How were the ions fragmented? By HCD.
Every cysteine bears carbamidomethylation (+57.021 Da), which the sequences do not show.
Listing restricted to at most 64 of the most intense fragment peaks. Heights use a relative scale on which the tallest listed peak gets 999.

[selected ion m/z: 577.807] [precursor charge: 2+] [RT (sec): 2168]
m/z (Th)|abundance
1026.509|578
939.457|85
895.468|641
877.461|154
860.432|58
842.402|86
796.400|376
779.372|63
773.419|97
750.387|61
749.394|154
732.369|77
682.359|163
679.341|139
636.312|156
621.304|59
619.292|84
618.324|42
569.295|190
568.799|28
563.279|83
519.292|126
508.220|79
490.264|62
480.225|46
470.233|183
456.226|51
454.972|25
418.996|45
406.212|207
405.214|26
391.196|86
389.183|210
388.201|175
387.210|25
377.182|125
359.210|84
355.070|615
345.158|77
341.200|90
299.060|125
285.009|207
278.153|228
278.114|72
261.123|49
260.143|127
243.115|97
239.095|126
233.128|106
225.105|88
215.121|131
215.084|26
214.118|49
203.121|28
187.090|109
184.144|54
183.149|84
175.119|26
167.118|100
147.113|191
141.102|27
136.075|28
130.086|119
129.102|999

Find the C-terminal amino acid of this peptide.
The residue is lysine (K).

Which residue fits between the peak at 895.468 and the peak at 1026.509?
The spacing comes out at 131.041. That corresponds to methionine (M), residue mass 131.040.

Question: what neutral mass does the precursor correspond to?
1153.599 Da, obtained as 2 × (m/z − 1.00728).

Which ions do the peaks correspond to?
147.113,y1
278.153,y2
406.212,y3
519.292,y4
682.359,y5
796.400,y6
895.468,y7
1026.509,y8
260.143,b2
359.210,b3
636.312,b5
749.394,b6
877.461,b7
129.102,y1-H2O
130.086,y1-NH3
261.123,y2-NH3
388.201,y3-H2O
389.183,y3-NH3
779.372,y6-NH3
243.115,b2-NH3
341.200,b3-H2O
456.226,b4-NH3
619.292,b5-NH3
732.369,b6-NH3
860.432,b7-NH3
568.799,parent-H2O++
569.295,parent-NH3++
214.118,VN internal
278.114,NY internal
345.158,MVN internal
377.182,VNY internal
391.196,NYI internal
405.214,YIQ internal
490.264,VNYI internal
508.220,MVNY internal
136.075,Imm-Y

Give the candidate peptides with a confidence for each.
KMVNYIQMK, probability 99%

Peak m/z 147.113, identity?
That peak, m/z 147.113, is y1: the last residue (K), charge 1+.

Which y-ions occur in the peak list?
y1, y2, y3, y4, y5, y6, y7 and y8.